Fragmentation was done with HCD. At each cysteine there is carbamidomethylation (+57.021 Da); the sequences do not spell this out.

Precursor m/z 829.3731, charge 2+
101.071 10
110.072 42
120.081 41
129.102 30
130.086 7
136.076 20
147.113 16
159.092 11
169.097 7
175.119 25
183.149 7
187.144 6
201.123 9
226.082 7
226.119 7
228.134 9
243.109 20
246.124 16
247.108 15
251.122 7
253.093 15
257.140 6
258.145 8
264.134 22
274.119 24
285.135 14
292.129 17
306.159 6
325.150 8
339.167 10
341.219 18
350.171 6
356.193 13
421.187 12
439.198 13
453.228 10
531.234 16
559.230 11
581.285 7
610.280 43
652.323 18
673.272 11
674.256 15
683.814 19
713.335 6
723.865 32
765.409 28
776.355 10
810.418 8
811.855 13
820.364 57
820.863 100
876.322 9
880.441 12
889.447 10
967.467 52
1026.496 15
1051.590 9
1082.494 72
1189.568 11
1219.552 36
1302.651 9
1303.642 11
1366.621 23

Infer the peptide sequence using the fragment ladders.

At charge 2+, a precursor m/z of 829.3731 gives a neutral mass of 1656.732 Da.

y series, C-terminal residue first, counted from water plus a proton (19.018):
y1 175.119: +156.101 = R
y2 306.159: +131.040 = M
y3 453.228: +147.069 = F
y4 581.285: +128.057 = Q
y5 652.323: +71.038 = A
y6 765.409: +113.086 = L/I
y7 880.441: +115.032 = D
y8 967.467: +87.026 = S
y9 1082.494: +115.027 = D
y10 1219.552: +137.058 = H
y11 1366.621: +147.069 = F
What remains between the final y ion and the whole peptide (MH+)? 291.12 = a gap, perhaps Q + Y

The b-ion series, read from the N-terminus, with a start of 1.007 (one proton):
b2 292.129: +291.122 = a gap, perhaps Q + Y
b3 439.198: +147.069 = F

That gives <291.122>FHDSDLAQFMR; these steps do not settle the rest. Any L could be I.

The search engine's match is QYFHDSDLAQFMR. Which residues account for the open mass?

- QY: calculated 291.122, observed 291.122
The whole peptide comes to 1656.735 Da, against 1656.732 measured.

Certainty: very strong, 99%
Fragment assignments:
101.071 a1
110.072 immonium H
120.081 immonium F
136.076 immonium Y
175.119 y1
253.093 internal HD
257.140 internal FH-28
264.134 a2
274.119 b2-18
285.135 internal FH
292.129 b2
306.159 y2
421.187 b3-18
439.198 b3
453.228 y3
559.230 b4-17
581.285 y4
610.280 y10^2
652.323 y5
673.272 b5-18
674.256 b5-17
683.814 y11^2
765.409 y6
820.364 precursor-18^2
820.863 precursor-17^2
876.322 b7-17
880.441 y7
967.467 y8
1082.494 y9
1219.552 y10
1366.621 y11
Further peaks fit a co-eluting peptide: QNILYHLGEEWQK/2 at m/z 829.42, with y1 147.113, b2 243.109, b3 356.193, y6 776.355, y7 889.447, y8 1026.496, y9 1189.568, y10 1302.651